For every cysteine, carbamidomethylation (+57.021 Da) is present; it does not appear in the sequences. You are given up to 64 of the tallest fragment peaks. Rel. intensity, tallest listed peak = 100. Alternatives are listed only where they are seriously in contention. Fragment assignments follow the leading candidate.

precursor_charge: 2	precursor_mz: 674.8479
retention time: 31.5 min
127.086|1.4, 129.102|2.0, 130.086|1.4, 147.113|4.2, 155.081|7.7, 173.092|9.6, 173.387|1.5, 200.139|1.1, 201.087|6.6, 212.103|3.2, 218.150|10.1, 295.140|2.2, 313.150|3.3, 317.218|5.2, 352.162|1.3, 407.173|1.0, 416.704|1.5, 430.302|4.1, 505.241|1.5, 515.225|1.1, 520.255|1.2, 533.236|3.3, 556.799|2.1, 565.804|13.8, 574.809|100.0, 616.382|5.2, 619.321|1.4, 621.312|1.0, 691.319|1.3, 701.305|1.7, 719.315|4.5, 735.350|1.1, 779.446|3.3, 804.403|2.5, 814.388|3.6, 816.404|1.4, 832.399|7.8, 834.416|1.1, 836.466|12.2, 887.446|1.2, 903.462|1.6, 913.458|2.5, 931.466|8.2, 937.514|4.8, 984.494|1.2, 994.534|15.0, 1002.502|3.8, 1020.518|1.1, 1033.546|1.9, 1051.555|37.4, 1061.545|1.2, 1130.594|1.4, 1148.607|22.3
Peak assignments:
y11^2: 574.809
y10: 1051.555
y11: 1148.607
y9: 994.534
y11-H2O^2: 565.804
y7: 836.466
y2: 218.150
a2: 173.092
int PG: 155.081
b2: 201.087
y5: 616.382
y3: 317.218
y8: 937.514
y1: 147.113
y4: 430.302
int PGGT: 313.150
int PGGTGY: 533.236
y6: 779.446
int PGG: 212.103
y1-H2O: 129.102
y10-H2O: 1033.546
y1-NH3: 130.086
int PG-CO: 127.086
y11-H2O: 1130.594
int GYWL: 520.255
y2-H2O: 200.139
int GYW: 407.173
Suggested sequence: AEPGGTGYWLVAK [0.99]
Modified residues: none
Theoretical neutral mass: 1347.6823 Da
Explained intensity: 83%
Cleavages seen: 11 of 12
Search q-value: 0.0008
Protein: SCP domain-containing protein (FEAC_26540, A0A0D8FR53)
Precursor neutral mass: 1347.681 Da
Residues the ladder does not order: A1-E2

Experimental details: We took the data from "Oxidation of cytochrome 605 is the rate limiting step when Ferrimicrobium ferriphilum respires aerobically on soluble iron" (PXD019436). The analysed material came from Ferrimicrobium acidiphilum DSM 19497. The study asks which respiratory proteins let the acidophilic actinobacterium Ferrimicrobium acidiphilum oxidise extracellular ferrous iron, combining in situ absorbance kinetics on intact cells with genomic and proteomic analysis. For the proteome, a single cell pellet was digested and fractionated offline into 12 fractions, each analysed by LC-MS/MS. Conditions of this sample: run type: fraction series; strain: DSM 19497; material: cells; fraction: basic reverse phase fraction 10. The protease used was trypsin. Tandem mass spectra were obtained on Orbitrap Fusion by means of HCD fragmentation.